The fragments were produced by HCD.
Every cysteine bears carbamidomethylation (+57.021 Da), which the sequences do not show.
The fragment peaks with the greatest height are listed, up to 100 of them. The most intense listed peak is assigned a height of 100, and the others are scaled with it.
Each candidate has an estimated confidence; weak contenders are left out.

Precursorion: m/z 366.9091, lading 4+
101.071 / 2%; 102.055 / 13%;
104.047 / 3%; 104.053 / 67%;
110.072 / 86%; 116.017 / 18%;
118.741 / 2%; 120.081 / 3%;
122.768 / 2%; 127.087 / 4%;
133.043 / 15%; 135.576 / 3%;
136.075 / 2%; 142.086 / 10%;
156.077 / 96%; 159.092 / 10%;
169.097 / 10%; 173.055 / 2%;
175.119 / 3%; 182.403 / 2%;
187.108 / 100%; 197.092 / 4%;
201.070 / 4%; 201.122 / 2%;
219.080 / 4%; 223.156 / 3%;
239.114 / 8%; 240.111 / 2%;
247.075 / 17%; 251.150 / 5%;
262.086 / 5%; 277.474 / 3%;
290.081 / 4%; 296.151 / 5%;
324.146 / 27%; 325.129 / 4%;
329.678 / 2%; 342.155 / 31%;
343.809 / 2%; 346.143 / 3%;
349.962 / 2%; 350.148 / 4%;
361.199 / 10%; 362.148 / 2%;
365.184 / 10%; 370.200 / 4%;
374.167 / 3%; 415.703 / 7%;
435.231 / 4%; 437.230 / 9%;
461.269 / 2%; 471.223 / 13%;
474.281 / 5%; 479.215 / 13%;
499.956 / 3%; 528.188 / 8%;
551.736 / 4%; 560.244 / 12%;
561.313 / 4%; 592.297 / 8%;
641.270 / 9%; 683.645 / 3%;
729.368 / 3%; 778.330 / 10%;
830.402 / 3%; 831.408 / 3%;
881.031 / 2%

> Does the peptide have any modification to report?
No reportable modification.

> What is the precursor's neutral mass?
1463.607 Da. Working: subtract the proton mass 1.00728 from the m/z, then multiply by 4.

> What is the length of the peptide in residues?
A total of 11 residues.

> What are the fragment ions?
y(1) +H 156.077, y(2) +W 342.155, y(3) +H 479.215, y(3)^2 240.111, y(4) +L 592.297, y(5) +H 729.368, y(5)^2 365.184, y(6) +T 830.402, y(6)^2 415.703, y(6)^3 277.474, y(8)^2 +CE 560.244, b(2) +MD 247.075, b(3) +V 346.143, y(2)-18 324.146, y(7)-18^2 471.223, a(2) 219.080, int(HL-28) 223.156, int(TH) 239.114, int(HL) 251.150, int(CE-28) 262.086, int(CE) 290.081, int(LHW) 437.230, int(CETH) 528.188, immonium E 102.055, immonium M 104.053, immonium H 110.072, immonium C(cam) 133.043, immonium W 159.092

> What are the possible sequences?
MDVCETHLHWH (prob. 99%)